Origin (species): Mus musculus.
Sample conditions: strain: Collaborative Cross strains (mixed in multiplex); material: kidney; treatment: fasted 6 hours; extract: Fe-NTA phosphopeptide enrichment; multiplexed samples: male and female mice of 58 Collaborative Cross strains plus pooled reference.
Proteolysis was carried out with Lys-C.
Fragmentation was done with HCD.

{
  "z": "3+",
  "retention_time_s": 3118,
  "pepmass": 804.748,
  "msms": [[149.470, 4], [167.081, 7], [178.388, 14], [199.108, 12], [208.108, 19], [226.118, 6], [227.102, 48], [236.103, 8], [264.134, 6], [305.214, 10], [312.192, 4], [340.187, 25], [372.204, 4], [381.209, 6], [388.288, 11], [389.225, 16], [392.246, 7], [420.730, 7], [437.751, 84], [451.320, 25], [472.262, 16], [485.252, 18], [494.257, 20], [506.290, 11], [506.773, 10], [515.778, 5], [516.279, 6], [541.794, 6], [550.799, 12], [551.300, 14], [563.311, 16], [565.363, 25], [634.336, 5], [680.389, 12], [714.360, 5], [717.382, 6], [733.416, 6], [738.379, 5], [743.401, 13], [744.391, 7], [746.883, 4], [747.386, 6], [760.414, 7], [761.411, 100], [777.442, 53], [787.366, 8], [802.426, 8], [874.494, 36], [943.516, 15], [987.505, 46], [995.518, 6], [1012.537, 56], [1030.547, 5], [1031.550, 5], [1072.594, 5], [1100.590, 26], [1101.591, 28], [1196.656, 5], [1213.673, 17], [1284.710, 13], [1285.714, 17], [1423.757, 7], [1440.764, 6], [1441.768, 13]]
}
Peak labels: b5 at 761.41, y5^2 at 437.75, y4 at 777.44, int(PE) at 227.10, b7 at 987.51, y5 at 874.49, y8-H3PO4 at 1101.59, b8 at 1100.59, int(PEL) at 340.19, y2 at 565.36, y1 at 451.32, b10+i at 1285.71, b9 at 1213.67, y4^2 at 389.23, y6-H3PO4^2 at 472.26, b3 at 563.31, y6-H3PO4 at 943.52, y8-H3PO4^2 at 551.30, b10 at 1284.71, b5-H2O at 743.40, y3 at 680.39, int(PT) at 199.11, b2 at 506.29, tag ion at 305.21, b1 at 392.25, y4-NH3 at 760.41, b5-NH3 at 744.39, b12-H3PO4 at 1440.76, a5 at 733.42, y7-H3PO4^2+i at 516.28, y7-H3PO4+i at 1031.55, y7-H3PO4 at 1030.55, a8 at 1072.59, y7-H3PO4^2 at 515.78, b9-NH3 at 1196.66
Matches:
* (+304.21)-SNGPTPELLASS(+79.97)PPDNK(+304.21), probability 0.95
Mods: a TMTpro tag on the N-terminus, phosphorylation on S12 and a TMTpro tag on K17; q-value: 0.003; Protein match: FERM, ARHGEF and pleckstrin domain-containing protein 1 (Farp1, F8VPU2); Location: 864-880